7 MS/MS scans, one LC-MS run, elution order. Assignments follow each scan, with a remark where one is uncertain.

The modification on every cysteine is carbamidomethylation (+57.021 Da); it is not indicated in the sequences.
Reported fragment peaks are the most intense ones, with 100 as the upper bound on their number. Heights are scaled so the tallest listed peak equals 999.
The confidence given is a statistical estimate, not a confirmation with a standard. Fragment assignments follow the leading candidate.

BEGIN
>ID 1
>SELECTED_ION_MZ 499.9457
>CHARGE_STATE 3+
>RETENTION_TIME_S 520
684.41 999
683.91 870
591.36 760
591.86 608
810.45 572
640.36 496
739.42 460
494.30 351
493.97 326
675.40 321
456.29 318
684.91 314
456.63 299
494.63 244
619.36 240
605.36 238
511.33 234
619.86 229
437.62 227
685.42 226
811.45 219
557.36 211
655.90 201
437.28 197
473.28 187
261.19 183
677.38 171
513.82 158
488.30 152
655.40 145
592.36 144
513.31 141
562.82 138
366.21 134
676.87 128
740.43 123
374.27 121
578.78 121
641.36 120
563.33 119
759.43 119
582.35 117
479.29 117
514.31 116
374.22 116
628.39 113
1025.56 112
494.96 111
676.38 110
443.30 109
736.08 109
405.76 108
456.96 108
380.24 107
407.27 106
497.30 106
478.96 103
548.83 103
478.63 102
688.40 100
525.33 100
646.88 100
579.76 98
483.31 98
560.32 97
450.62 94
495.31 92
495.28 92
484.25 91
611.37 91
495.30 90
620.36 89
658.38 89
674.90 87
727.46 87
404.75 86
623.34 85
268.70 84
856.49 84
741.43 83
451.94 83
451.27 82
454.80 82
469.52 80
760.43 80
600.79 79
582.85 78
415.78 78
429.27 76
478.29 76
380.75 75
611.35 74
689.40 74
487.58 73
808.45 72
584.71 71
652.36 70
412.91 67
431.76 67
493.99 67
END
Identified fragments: y2+ +NK = 261.19; y3+ +I = 374.27; y4+ +H = 511.33; y5+ +E = 640.36; y6+ +V = 739.42; y7+ +A = 810.45; y7++ = 405.76; y9+ +SK = 1025.56; y9++ = 513.31; y11++ +GV = 591.36; y12++ +K = 655.40; y13++ +G = 683.91; b5+ = 473.28; b6+ +S = 560.32; b7+ +K = 688.40; b8+ +A = 759.43; b8++ = 380.24; b12++ = 619.36; y5-NH3+ = 623.34; y13+++ or b5-NH3+ = 456.29; b11++ or y10++ = 562.82; prec-H2O+++ = 493.97; y5+ isotope = 641.36; y6+ isotope = 740.43; y7+ isotope = 811.45
Proposed sequence: MGKGVSKAVEHINK
Confidence: 99%
Not ruled out: none found
Molecular formula: C64H112N20O19S
Calculated monoisotopic mass: 1496.8133 Da
Bonds covered: 11 of 13
Organism: Homo sapiens

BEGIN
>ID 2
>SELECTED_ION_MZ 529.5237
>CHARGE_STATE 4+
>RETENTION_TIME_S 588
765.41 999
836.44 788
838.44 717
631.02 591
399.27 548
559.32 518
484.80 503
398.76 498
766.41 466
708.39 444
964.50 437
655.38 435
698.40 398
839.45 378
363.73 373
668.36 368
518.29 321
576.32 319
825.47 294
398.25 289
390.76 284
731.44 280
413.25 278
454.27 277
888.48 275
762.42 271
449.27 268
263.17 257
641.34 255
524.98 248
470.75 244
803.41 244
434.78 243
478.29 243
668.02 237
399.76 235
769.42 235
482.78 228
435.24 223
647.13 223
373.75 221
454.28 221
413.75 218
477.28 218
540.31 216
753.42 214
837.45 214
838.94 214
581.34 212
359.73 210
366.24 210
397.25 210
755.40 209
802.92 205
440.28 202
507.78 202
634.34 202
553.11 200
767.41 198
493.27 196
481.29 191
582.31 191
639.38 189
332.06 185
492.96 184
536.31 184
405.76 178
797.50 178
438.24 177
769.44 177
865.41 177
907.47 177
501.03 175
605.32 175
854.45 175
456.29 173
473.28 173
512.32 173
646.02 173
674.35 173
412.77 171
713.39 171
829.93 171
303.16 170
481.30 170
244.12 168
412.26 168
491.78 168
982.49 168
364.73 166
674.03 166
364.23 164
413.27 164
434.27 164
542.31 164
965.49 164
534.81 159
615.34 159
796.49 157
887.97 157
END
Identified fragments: y4+ = 438.24; y7+ +GRG = 708.39; y8+ +G = 765.41; y9+ +A = 836.44; y10+ +A = 907.47; y11+ +G = 964.50; y11++ = 482.78; y12++ +A = 518.29; y18++ = 802.92; y19++ +A = 838.44; y19+++ = 559.32; y20++ +V = 887.97; b4+ = 440.28; b12++ = 576.32; y8+ isotope = 766.41; y9+ isotope = 837.45; y11+ isotope = 965.49
Proposed sequence: PENVAPRSGATAGAAGGRGKGAY
Confidence: 99%
Not ruled out: none found
Molecular formula: C88H143N31O30
Calculated monoisotopic mass: 2114.0617 Da
Bonds covered: 10 of 22
Organism: Homo sapiens

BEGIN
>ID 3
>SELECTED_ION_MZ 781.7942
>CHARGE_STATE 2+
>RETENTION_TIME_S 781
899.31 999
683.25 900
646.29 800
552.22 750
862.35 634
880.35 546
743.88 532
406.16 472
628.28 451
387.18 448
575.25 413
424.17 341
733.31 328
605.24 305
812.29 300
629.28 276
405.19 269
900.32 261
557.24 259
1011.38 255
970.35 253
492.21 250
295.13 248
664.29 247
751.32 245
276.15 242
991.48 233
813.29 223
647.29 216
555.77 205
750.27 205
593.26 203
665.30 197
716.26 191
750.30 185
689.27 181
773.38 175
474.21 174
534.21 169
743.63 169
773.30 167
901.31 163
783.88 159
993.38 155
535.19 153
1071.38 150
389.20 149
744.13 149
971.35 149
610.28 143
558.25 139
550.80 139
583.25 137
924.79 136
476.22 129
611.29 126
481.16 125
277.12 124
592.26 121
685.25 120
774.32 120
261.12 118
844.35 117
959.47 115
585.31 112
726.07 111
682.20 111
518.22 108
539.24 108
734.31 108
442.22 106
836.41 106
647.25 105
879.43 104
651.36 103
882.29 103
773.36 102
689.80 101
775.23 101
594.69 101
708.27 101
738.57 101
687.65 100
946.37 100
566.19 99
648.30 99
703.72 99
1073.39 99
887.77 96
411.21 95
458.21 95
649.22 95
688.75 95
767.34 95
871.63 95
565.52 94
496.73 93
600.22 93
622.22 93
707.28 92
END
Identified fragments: y2+ +EM[Oxidation] = 295.13; y3+ +E = 424.17; y4+ +Q = 552.22; y5+ +M = 683.25; y6+ +E = 812.29; y7+ +S = 899.31; y8+ +A = 970.35; y9+ +T = 1071.38; b3+ +SST = 276.15; b4+ +E = 405.19; b5+ +S = 492.21; b6+ +T = 593.26; b7+ +A = 664.29; b8+ +S = 751.32; b9+ +E = 880.35; b10+ +M = 1011.38; y3-H2O+ = 406.16; y4-H2O+ = 534.21; y7-NH3+ = 882.29; b4-H2O+ = 387.18; b5-H2O+ = 474.21; b6-H2O+ = 575.25; b7-H2O+ = 646.29; b8-H2O+ = 733.31; b9-H2O+ = 862.35; b10-H2O+ = 993.38; b7-H2O+ isotope = 647.25; b8-H2O+ isotope = 734.31; y7+ isotope = 900.32; y8+ isotope = 971.35
Proposed sequence: SSTESTASEMQEEM[Oxidation]
Confidence: 99%
Not ruled out: none found
Molecular formula: C58H95N15O31S2
Calculated monoisotopic mass: 1561.5760 Da
Bonds covered: 10 of 13
Organism: Homo sapiens

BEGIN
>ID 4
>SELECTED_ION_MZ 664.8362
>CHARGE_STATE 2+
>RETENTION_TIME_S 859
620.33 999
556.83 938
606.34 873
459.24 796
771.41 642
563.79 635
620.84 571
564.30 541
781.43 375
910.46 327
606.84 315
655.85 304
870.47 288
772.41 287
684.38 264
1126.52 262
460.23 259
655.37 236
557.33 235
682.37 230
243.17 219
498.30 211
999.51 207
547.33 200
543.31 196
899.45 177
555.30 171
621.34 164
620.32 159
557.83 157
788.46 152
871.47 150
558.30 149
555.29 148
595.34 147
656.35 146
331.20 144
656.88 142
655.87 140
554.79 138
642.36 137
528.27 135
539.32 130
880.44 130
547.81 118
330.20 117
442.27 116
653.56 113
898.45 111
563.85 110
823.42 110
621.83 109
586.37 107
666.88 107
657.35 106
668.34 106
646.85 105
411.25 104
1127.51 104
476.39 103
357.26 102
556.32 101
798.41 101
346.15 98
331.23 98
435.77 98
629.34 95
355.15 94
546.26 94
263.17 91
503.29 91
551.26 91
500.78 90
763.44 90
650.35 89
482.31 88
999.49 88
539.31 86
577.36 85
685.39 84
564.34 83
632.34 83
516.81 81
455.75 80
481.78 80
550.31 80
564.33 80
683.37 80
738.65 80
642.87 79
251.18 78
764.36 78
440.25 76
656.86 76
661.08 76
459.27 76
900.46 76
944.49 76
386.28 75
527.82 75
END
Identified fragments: y5+ = 547.33; y6+ +H = 684.38; y7+ +S = 771.41; y7++ = 386.28; y8+ +V = 870.47; y8++ = 435.77; y9+ +E = 999.51; y10++ +L = 556.83; b3+ +TDL = 330.20; b4+ +E = 459.24; b5+ +V = 558.30; b8+ +SHK = 910.46; b8++ = 455.75; b10+ +SE = 1126.52; b10++ = 563.79; b11++ +I = 620.33; prec-H2O++ = 655.85; y6+ isotope = 685.39; y7+ isotope = 772.41; y8+ isotope = 871.47; b10+ isotope = 1127.51
Proposed sequence: TDLEVSHKSEIA
Confidence: 99%
Not ruled out: none found
Molecular formula: C56H93N15O22
Calculated monoisotopic mass: 1327.6620 Da
Bonds covered: 9 of 11
Organism: Homo sapiens

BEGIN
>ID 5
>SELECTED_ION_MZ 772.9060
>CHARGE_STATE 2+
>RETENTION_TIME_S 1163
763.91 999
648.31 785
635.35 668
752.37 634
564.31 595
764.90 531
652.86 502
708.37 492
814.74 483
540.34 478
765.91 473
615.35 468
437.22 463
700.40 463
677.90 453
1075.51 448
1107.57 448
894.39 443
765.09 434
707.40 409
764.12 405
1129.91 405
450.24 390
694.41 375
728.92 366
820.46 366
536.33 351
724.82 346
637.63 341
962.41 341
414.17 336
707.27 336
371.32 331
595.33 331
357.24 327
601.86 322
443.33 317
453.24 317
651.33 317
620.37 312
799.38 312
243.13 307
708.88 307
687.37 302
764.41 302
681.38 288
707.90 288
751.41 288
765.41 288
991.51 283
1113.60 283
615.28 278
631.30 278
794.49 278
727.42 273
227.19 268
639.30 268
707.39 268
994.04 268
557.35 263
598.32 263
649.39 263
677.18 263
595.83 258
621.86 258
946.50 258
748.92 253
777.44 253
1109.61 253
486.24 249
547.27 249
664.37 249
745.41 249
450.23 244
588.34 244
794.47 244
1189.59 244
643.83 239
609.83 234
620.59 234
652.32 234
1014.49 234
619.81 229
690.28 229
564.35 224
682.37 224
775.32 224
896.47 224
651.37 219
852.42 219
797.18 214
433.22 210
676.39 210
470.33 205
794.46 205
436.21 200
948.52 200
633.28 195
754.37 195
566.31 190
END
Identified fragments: y4+ = 436.21; y5+ +K = 564.31; y6+ +S = 651.33; y7+ +T = 752.37; y10+ +SHV = 1075.51; y13++ +IDL = 708.88; b3+ +KID = 357.24; b4+ +L = 470.33; b5+ +S = 557.35; b6+ +H = 694.41; b10+ = 1109.61; y5-NH3+ = 547.27; y6-H2O+ = 633.28; b4-NH3+ = 453.24; b5-NH3+ = 540.34; b6-H2O+ = 676.39; prec-H2O++ = 763.91
Proposed sequence: KIDLSHVTSKCGSL
Confidence: 99%
Not ruled out: none found
Molecular formula: C65H113N19O22S
Calculated monoisotopic mass: 1543.8028 Da
Bonds covered: 9 of 13
Organism: Homo sapiens

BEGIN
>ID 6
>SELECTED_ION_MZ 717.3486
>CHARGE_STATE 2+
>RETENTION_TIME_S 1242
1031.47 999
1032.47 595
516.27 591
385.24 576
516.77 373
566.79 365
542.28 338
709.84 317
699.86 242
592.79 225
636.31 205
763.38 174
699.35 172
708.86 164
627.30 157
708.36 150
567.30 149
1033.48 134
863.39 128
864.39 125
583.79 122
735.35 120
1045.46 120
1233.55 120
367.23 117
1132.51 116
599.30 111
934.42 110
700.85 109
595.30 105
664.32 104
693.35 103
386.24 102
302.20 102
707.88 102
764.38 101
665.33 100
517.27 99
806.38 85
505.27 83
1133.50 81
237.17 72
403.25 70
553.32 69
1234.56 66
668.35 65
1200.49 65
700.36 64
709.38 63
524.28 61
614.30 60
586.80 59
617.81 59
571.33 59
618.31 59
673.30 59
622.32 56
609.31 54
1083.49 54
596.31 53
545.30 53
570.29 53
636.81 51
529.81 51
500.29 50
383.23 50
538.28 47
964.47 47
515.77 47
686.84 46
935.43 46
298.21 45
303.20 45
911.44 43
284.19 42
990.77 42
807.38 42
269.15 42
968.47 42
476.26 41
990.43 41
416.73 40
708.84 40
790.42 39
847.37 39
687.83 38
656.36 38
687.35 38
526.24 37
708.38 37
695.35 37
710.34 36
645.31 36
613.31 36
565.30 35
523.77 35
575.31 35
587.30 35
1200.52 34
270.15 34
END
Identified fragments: y2+ +SY = 269.15; y4+ +HV = 505.27; y6+ +TE = 735.35; y7+ +A = 806.38; y8+ +G = 863.39; y9+ +A = 934.42; y10+ +P = 1031.47; y10++ = 516.27; y11+ +T = 1132.51; y11++ = 566.79; y12+ +T = 1233.55; b3+ +SLT = 302.20; b4+ +T = 403.25; b5+ +P = 500.29; b6+ +A = 571.33; b8+ +GA = 699.35; b3-H2O+ = 284.19; b4-H2O+ = 385.24; b6-H2O+ = 553.32; b10-H2O+ = 911.44; prec-H2O++ = 708.36; b4-H2O+ isotope = 386.24; y7+ isotope = 807.38; y9+ isotope = 935.43; y10+ isotope = 1032.47; y11+ isotope = 1133.50
Proposed sequence: SLTTPAGATEHVSY
Confidence: 99%
Not ruled out: none found
Molecular formula: C62H96N16O23
Calculated monoisotopic mass: 1432.6834 Da
Bonds covered: 9 of 13
Organism: Homo sapiens

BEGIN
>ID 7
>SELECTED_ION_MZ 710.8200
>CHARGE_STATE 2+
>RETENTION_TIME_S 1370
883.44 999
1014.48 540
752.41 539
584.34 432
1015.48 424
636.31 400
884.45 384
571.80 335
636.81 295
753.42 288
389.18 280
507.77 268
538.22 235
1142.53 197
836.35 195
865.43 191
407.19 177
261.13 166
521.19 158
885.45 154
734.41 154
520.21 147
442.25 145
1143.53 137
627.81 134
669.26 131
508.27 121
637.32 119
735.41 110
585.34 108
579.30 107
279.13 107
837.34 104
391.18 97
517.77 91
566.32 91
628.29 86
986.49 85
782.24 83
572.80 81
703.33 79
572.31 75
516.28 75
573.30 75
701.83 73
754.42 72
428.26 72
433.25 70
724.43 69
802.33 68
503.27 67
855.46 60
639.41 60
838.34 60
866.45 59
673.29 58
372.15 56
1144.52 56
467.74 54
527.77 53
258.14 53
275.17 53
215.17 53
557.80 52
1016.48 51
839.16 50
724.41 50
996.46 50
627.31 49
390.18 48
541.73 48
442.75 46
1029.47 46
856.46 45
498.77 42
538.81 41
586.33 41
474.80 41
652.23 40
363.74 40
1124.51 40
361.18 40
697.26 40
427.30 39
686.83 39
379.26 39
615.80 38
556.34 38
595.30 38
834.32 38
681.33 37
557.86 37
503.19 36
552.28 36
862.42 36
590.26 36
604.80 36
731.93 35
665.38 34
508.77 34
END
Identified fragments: y2+ +EM = 279.13; y3+ +Q = 407.19; y4+ +M = 538.22; y5+ +M = 669.26; y7+ +PA = 837.34; b5+ = 584.34; b6+ +P = 681.33; b7+ +A = 752.41; b8+ +M = 883.44; b9+ +M = 1014.48; b9++ = 507.77; b10+ +Q = 1142.53; b10++ = 571.80; b11++ +E = 636.31; y2-H2O+ = 261.13; y3-H2O+ = 389.18; y4-H2O+ = 520.21; y4-NH3+ = 521.19; y5-NH3+ = 652.23; b5-H2O+ = 566.32; b7-H2O+ = 734.41; b8-H2O+ = 865.43; b9-H2O+ = 996.46; b10-H2O+ = 1124.51; a2+ = 215.17; a4+ = 442.25; a5+ = 556.34; a7+ = 724.43; a8+ = 855.46; a9+ = 986.49; b5+ isotope = 585.34; b7+ isotope = 753.42; y7+ isotope = 838.34; b8+ isotope = 884.45; b9+ isotope = 1015.48; b10+ isotope = 1143.53
Proposed sequence: ELARNPAMMQEM
Confidence: 75%
Not ruled out: EIARNPAMMQEM (25%)
These differ only by I and L, which have the same mass.

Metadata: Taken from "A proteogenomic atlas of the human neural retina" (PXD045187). In terms of species, the sample is from Homo sapiens. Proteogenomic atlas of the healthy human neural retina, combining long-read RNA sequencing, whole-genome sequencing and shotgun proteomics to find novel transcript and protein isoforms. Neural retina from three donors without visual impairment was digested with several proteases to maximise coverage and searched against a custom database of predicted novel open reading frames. Experimental condition: material: neural retina; clinical group: healthy (no visual impairment). Peptides were produced with chymotrypsin as the protease. Instrument used: timsTOF Pro 2. Expect fragment mass errors of up to 0.5 m/z.